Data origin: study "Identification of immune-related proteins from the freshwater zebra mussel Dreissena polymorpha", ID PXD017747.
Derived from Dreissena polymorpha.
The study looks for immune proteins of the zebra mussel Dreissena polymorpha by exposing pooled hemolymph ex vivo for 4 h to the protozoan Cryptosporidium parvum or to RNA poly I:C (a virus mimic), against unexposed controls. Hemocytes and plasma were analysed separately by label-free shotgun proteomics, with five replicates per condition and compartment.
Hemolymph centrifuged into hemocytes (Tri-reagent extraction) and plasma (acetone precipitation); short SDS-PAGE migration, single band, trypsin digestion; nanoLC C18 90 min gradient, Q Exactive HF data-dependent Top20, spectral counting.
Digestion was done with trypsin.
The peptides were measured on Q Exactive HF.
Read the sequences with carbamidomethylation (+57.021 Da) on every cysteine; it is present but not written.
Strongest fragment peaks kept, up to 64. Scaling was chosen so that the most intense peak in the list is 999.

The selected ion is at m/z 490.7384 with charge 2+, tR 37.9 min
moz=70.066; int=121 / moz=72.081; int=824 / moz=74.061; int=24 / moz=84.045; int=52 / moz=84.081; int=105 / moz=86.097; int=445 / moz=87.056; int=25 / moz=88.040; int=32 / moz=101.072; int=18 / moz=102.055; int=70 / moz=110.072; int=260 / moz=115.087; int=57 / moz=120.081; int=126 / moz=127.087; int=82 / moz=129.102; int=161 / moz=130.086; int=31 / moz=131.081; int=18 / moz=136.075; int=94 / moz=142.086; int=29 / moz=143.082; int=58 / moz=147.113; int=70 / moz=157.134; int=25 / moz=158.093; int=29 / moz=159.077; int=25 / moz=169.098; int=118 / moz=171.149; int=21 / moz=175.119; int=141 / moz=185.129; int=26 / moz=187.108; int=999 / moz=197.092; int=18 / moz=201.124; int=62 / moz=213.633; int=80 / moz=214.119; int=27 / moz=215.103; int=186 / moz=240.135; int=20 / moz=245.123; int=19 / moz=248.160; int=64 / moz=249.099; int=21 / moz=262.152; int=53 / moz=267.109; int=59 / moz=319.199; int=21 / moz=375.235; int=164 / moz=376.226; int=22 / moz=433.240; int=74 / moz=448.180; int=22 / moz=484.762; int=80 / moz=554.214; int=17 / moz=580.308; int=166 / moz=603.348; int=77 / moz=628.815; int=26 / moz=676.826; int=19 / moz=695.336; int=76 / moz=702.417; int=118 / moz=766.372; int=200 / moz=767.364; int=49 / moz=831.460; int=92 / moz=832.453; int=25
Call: DVADFGGATK (confidence 0.99)
Chemical formula: C42H65N11O16
Theoretical neutral mass: 979.4611 Da
Precursor error: +1.2 ppm
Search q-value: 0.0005
Stretches of unproven order: D1-V2
Fragment annotation: 187.108: a2, 72.081: V immonium, 766.372: y8, 215.103: b2, 580.308: y6, 129.102: y1-H2O, 120.081: F immonium, 84.081: K-NH3 immonium, 695.336: y7, 433.240: y5, 147.113: y1, 248.160: y2, 88.040: a1, 130.086: y1-NH3, 74.061: T immonium, 319.199: y3, 197.092: b2-H2O